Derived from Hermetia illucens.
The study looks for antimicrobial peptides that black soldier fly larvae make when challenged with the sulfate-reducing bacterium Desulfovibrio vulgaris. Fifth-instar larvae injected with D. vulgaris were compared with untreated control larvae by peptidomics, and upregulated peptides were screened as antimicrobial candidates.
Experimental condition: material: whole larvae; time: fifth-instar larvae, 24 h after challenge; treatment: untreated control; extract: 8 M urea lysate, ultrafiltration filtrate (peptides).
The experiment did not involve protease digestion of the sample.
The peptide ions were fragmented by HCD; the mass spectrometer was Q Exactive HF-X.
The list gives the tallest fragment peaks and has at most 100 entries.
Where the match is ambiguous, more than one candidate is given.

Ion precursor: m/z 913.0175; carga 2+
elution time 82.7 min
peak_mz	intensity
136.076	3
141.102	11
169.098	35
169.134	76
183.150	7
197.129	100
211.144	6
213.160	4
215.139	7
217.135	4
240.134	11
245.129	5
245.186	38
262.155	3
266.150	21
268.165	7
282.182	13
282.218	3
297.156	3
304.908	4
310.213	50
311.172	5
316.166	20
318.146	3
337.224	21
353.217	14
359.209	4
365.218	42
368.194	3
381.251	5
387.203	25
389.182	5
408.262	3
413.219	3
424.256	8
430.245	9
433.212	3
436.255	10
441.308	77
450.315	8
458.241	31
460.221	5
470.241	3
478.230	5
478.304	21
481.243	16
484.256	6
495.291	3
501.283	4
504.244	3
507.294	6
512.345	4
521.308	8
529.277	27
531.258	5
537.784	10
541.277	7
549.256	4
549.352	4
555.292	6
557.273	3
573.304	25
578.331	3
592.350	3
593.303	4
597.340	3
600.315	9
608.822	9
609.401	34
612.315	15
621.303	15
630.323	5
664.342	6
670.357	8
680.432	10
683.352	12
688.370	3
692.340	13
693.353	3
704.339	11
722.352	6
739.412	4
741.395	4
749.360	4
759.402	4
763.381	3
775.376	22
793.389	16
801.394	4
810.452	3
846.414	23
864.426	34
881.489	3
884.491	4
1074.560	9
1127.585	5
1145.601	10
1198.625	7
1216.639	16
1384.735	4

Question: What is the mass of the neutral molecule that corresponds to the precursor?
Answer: The expression (m/z − 1.00728) × 2 evaluates to 1824.020 Da.

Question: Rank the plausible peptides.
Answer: APFAAAYTAPIAAPAPVLL
Confidence: near certain

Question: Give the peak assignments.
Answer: y2 +LL at 245.186, y4 +PV at 441.308, y5 +A at 512.345, y6 +P at 609.401, y7 +A at 680.432, b2 +AP at 169.098, b3 +F at 316.166, b4 +A at 387.203, b5 +A at 458.241, b6 +A at 529.277, b7 +Y at 692.340, b8 +T at 793.389, b9 +A at 864.426, b11 +PI at 1074.560, b12 +A at 1145.601, b13 +A at 1216.639, b15 +PA at 1384.735, b8-H2O at 775.376, b9-H2O at 846.414, b12-H2O at 1127.585, b13-H2O at 1198.625, a2 at 141.102, a4 at 359.209, a5 at 430.245, a6 at 501.283, a7 at 664.342, int. AAP at 240.134, int. PAP at 266.150, int. APV at 268.165, int. API at 282.182, int. PVL at 310.213, int. AAPA at 311.172, int. APIA at 353.217, int. PAPV at 365.218, int. APVL at 381.251, int. YTAP at 433.212, int. PAPVL at 478.304, int. PIAAPA at 521.308, int. PFAAAY at 621.303, Imm-Y at 136.076

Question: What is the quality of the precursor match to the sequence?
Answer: Calculated m/z 913.0166 implies an error of +1.0 ppm.